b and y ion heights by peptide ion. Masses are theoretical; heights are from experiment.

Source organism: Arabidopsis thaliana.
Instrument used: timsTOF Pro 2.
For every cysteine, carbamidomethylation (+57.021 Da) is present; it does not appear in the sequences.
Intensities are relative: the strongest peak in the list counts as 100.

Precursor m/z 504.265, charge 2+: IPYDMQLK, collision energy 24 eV
388.26[73] "y3"
519.30[71] "y4"
634.32[40] "y5"
748.33[86] "b6"
797.39[100] "y6"
894.44[54] "y7"

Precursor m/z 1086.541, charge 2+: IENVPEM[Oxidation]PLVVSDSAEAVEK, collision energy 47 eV
357.18[96] "b3"
456.25[45] "b4"
553.30[47] "b5"
733.37[74] "y7"
829.38[52] "b7"
848.40[100] "y8"
935.43[57] "y9"
1034.50[64] "y10"
1133.57[14] "y11"
1138.58[67] "b10"
1343.71[42] "y13"

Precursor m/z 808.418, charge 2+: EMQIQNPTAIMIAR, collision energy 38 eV
359.24[30] "y3"
389.15[54] "b3"
490.28[70] "y4"
502.23[29] "b4"
603.36[29] "y5"
630.29[42] "b5"
674.40[28] "y6"
744.33[36] "b6"
775.45[17] "y7"
872.50[100] "y8"
986.55[36] "y9"
1114.60[9] "y10"
1227.69[49] "y11"
1355.75[6] "y12"

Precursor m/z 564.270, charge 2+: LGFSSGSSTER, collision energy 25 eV
405.21[8] "y3"
636.29[56] "y6"
723.33[75] "y7"
810.36[100] "y8"
957.43[73] "y9"
1014.45[73] "y10"

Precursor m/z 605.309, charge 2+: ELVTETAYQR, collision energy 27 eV
303.18[67] "y2"
466.24[50] "y3"
638.33[57] "y5"
673.34[47] "b6"
767.37[60] "y6"
868.42[57] "y7"
967.48[100] "y8"